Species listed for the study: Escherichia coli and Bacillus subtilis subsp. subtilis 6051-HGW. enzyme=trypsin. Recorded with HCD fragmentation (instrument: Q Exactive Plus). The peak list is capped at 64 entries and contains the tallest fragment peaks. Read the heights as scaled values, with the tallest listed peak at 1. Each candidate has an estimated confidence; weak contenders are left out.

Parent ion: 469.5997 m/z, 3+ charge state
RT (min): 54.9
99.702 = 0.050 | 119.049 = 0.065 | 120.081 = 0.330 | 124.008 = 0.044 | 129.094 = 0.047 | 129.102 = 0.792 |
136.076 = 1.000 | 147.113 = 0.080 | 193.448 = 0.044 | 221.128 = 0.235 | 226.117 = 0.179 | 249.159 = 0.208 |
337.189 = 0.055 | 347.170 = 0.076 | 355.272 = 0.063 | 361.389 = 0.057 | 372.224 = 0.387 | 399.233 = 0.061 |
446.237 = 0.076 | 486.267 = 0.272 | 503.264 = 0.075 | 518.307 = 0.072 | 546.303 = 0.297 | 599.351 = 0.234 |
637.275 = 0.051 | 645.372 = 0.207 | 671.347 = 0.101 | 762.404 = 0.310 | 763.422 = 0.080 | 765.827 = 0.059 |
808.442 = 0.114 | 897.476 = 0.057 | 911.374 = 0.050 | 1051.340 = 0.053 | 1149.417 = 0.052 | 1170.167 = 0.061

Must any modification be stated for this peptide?
No reportable modification.

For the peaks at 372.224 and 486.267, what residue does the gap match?
It works out to 114.043, which fits asparagine (N) (residue mass 114.043).

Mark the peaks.
120.081 → b3-H2O++
129.102 → y1-H2O+
136.076 → imm(Y)
147.113 → y1+
226.117 → internal-PQ
347.170 → internal-GAAF
372.224 → y3+
399.233 → b5+
486.267 → y4+
518.307 → a6+
546.303 → b6+
599.351 → y5+
645.372 → b7+
808.442 → b8+

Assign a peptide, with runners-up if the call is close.
AKGAAFVYINPQK (99%)

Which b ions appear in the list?
b5, b6, b7 and b8.

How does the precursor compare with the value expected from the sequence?
Calculated m/z: 469.5979; error: +3.9 ppm.

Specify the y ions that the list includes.
y1, y3, y4 and y5.